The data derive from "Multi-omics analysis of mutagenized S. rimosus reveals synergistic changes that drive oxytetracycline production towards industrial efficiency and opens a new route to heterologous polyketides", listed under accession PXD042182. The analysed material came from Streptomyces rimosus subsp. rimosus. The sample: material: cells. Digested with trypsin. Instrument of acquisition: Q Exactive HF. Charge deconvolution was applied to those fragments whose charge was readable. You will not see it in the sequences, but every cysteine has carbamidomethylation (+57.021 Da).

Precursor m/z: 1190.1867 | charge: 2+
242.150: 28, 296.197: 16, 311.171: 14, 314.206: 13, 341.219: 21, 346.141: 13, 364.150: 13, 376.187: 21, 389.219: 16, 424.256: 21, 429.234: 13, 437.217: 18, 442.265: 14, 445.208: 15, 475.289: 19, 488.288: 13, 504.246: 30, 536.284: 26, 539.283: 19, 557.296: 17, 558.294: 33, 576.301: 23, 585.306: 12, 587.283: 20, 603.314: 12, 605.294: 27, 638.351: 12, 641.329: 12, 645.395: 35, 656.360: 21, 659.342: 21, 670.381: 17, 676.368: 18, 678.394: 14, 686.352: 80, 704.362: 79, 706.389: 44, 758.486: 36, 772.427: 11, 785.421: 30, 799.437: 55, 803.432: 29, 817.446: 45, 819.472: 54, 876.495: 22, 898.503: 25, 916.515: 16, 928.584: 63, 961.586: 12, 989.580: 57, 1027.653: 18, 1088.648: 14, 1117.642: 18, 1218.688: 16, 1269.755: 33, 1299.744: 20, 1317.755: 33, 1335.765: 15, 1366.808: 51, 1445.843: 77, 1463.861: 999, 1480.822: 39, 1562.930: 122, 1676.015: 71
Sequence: GALFDTVIVPPNQVGILGIGATVK
Est. probability: 99%
Precursor error: +0.6 ppm
Share of listed intensity explained: 76%
Protein's organism: Streptomyces rimosus
Observed mass: 2378.359 Da
Fragment assignments:
* 1463.861 = y15
* 1562.930 = y16
* 686.352 = b7-H2O
* 704.362 = b7
* 1445.843 = y15-H2O
* 1676.015 = y17
* 928.584 = y10
* 799.437 = b8-H2O
* 1366.808 = y14
* 817.446 = b8
* 758.486 = y8
* 645.395 = y7
* 1269.755 = y13
* 504.246 = b5
* 242.150 = b3
* 605.294 = b6
* 536.284 = internal PPNQV
* 898.503 = b9-H2O
* 376.187 = internal LFD
* 341.219 = internal GILG
* 587.283 = b6-H2O
* 475.289 = y5
* 1117.642 = y22-NH3²⁺
* 676.368 = a7
* 1027.653 = y11
* 437.217 = internal PPNQ
* 296.197 = internal TVI-H2O
* 389.219 = b4
* 916.515 = b9
* 314.206 = internal TVI
* 346.141 = internal FDT-H2O
* 364.150 = internal FDT
* 429.234 = internal DTVI